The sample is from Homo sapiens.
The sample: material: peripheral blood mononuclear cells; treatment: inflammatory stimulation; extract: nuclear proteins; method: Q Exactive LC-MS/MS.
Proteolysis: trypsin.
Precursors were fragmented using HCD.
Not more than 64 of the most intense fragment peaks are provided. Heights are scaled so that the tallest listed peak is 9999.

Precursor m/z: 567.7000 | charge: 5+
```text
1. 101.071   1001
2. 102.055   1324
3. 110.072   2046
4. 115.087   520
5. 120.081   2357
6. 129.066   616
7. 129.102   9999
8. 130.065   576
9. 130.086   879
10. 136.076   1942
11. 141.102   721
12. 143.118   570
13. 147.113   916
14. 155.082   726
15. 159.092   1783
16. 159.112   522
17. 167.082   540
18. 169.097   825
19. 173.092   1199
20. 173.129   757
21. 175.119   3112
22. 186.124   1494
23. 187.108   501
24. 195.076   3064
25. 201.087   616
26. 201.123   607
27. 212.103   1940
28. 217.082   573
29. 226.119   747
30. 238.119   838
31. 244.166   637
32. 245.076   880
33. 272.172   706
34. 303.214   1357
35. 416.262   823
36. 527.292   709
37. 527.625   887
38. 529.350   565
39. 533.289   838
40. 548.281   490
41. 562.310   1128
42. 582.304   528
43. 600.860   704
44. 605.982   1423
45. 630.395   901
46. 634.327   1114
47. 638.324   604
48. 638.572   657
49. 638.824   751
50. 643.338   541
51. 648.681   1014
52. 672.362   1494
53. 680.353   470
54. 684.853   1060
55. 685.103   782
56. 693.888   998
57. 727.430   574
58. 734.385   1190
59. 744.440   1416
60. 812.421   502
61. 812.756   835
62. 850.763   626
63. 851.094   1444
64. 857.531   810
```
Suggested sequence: VGKDSFWAKAEKEEENRRLEEKR (confidence 0.90)
Modified residues: none
Molecular formula: C122H196N38O40
Mass error: +5.8 ppm
Intensity explained: 41%
From protein: Drebrin-like protein (DBNL, Q9UJU6)
Residues: 174-196
Protein's organism: Homo sapiens
Observed mass: 2833.464 Da
Order taken from the database: V1-K3, S5-F6, E11-E21
Annotated peaks:
E immonium 102.055
F immonium 120.081
a2 129.102
W immonium 159.092
y1 175.119
y2 303.214
int. FWAK 533.289
y13^3+ 582.304
y14^3+ 605.982
y15^3+ 648.681
y16^3+ 672.362
y17^3+ 734.385
y19^3+ 812.421
y19^3+ iso1 812.756
y20^3+ 850.763
y20^3+ iso1 851.094